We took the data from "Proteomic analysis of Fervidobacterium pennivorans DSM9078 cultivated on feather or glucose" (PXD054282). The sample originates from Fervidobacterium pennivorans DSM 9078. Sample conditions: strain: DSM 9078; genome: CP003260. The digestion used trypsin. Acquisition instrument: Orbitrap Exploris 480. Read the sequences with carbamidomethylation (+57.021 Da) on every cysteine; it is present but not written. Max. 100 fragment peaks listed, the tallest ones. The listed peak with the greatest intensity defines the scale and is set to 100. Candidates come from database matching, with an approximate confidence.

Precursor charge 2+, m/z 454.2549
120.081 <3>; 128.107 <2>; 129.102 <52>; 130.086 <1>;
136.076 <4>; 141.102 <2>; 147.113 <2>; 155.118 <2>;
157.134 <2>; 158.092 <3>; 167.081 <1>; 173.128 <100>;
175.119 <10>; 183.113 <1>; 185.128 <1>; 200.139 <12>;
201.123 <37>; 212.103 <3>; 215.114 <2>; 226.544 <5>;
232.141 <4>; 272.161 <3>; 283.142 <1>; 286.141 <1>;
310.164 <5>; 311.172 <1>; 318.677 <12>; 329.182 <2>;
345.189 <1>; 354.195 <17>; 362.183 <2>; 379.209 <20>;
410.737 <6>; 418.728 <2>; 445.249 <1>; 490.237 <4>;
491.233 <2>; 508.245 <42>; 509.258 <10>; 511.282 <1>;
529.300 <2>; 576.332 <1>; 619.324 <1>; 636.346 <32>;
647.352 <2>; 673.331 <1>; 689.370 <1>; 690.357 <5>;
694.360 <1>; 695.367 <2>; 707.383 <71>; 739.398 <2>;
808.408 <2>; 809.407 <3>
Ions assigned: 175.119 [y1], 232.141 [y2], 379.209 [y3], 636.346 [y5], 318.677 [y5²⁺], 707.383 [y6], 354.195 [y6²⁺], 410.737 [y7²⁺], 201.123 [b2], 272.161 [b3], 529.300 [b5], 158.092 [y1-NH3], 215.114 [y2-NH3], 362.183 [y3-NH3], 490.237 [y4-H2O], 619.324 [y5-NH3], 310.164 [y5-NH3²⁺], 689.370 [y6-H2O], 690.357 [y6-NH3], 345.189 [y6-H2O²⁺], 183.113 [b2-H2O], 511.282 [b5-H2O], 173.128 [a2], 445.249 [parent-H2O²⁺], 157.134 [internal LA-CO], 185.128 [internal LA], 200.139 [internal AK], 311.172 [internal AKE-H2O], 329.182 [internal AKE], 120.081 [immonium F]
Interpretation: SLAKEFGR (prob. 0.99)
Monoisotopic mass: 906.4923 Da
Mass error: +3.2 ppm
Explained intensity: 72%
Protein: Ketoreductase domain-containing protein (Ferpe_0886, H9UBV5)
Location: 160-167
Protein's organism: Fervidobacterium pennivorans
Residues whose order the peaks leave open: K4-E5